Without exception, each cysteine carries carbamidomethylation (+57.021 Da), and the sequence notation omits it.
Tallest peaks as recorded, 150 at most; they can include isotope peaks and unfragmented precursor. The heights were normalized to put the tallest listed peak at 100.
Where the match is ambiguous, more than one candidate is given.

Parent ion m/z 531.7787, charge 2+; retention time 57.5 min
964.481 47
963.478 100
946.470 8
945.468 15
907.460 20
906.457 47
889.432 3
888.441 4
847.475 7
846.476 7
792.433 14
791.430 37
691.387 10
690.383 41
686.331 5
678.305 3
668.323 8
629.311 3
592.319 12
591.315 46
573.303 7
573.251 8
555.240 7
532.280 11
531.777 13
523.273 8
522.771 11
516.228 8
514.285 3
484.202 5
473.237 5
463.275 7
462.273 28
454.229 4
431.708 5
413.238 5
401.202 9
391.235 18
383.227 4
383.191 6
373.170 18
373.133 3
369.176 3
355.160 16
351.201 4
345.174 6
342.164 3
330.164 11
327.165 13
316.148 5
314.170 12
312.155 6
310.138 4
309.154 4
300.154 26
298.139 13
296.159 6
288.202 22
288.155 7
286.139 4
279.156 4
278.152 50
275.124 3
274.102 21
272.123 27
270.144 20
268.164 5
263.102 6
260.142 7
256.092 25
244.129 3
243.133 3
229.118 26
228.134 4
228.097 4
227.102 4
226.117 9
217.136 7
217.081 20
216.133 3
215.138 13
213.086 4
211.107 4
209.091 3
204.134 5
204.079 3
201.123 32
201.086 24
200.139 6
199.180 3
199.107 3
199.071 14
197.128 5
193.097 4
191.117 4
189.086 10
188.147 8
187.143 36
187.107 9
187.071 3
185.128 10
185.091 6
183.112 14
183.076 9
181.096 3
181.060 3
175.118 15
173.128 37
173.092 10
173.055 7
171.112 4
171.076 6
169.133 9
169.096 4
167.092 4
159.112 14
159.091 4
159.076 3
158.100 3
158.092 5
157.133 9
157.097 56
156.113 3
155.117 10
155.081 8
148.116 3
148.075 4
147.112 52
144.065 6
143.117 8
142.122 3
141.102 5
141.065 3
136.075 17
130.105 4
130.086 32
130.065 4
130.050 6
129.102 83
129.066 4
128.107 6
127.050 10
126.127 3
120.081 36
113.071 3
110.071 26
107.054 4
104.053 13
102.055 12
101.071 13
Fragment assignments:
147.112 → y1
278.152 → y2
391.235 → y3
462.273 → y4
591.315 → y5
296.159 → y5(2+)
690.383 → y6
791.430 → y7
906.457 → y8
963.478 → y9
157.097 → b2
272.123 → b3
373.170 → b4
130.086 → y1-NH3
260.142 → y2-H2O
573.303 → y5-H2O
888.441 → y8-H2O
889.432 → y8-NH3
945.468 → y9-H2O
473.237 → y9-H2O(2+)
355.160 → b4-H2O
454.229 → b5-H2O
129.102 → a2
244.129 → a3
345.174 → a4
522.771 → precursor-H2O(2+)
531.777 → precursor(2+)
157.133 → internal-AL-CO
173.055 → internal-GD
173.092 → internal-EA-CO
173.128 → internal-TV-CO
183.076 → internal-EA-H2O
183.112 → internal-TV-H2O
185.128 → internal-AL
189.086 → internal-DT-CO
199.071 → internal-DT-H2O
201.086 → internal-EA
201.123 → internal-TV
211.107 → internal-VE-H2O
217.081 → internal-DT
229.118 → internal-VE
256.092 → internal-GDT-H2O
274.102 → internal-GDT
298.139 → internal-DTV-H2O
300.154 → internal-VEA
312.155 → internal-TVE-H2O
314.170 → internal-EAL
316.148 → internal-DTV
330.164 → internal-TVE
401.202 → internal-TVEA
413.238 → internal-VEAL
102.055 → imm(E)
104.053 → imm(M)
148.116 → y1 iso1
158.100 → b2 iso1
279.156 → y2 iso1
463.275 → y4 iso1
523.273 → precursor-H2O(2+) iso1
532.280 → precursor(2+) iso1
592.319 → y5 iso1
691.387 → y6 iso1
792.433 → y7 iso1
907.460 → y8 iso1
946.470 → y9-H2O iso1
964.481 → y9 iso1
Putative IDs: {"VGDTVEALMK": "99%"}
Mods: none
Elemental formula: C45H79N11O16S
Bond coverage: 9 of 9
Precursor neutral mass: 1061.543 Da
Order taken from the database: none

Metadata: The sample was sourced from Brugia malayi. Conditions of this sample: material: microfilariae; time: microfilariae; treatment: PNGase F deglycosylation in 18O water; extract: total tryptic peptides (no enrichment). enzyme=trypsin. Acquisition: HCD on Q Exactive.